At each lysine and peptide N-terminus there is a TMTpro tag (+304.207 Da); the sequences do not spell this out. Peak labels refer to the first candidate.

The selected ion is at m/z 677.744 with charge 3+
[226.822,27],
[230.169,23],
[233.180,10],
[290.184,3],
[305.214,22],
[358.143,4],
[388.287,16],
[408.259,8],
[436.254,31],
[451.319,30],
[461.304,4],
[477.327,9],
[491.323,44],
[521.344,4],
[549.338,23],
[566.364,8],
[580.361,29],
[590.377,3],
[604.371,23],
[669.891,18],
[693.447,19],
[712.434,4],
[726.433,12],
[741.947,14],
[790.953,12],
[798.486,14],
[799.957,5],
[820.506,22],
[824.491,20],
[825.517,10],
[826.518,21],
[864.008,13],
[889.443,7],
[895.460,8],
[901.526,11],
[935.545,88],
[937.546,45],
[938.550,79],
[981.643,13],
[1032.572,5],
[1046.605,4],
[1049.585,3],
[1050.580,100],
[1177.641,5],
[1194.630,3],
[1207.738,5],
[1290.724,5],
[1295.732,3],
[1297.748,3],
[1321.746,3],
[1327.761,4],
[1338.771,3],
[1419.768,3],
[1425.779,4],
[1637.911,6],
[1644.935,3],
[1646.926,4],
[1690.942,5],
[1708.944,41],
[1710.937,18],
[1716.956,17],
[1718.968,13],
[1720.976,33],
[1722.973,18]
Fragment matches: 451.319: y1; 580.361: y2; 693.447: y3; 824.491: y4; 1050.580: y6; 741.947: y7^2+; 798.486: y8^2+; 436.254: b1; 549.338: b2; 981.643: b3; 491.323: b3^2+; 1207.738: b5; 604.371: b5^2+; 1338.771: b6; 669.891: b6^2+; 726.433: b7^2+; 790.953: b8^2+; 1032.572: y6-H2O; 1321.746: b6-NH3; 408.259: a1; 521.344: a2; 358.143: int PEM; 305.214: whole tag
Rank 1: MLKPEMIEK
Conf.: 99%
Modifications: only the fixed ones; Molecular formula: C73[13C]21H162N14[15N]6O23S2; Calculated mass: 2030.2090 Da; Explained intensity: 43%; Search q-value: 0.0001; Observed mass: 2030.210 Da; Order not fixed by the main ion series: P4-E5

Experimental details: Digest: trypsin. For these measurements the instrument was Orbitrap Fusion Lumos.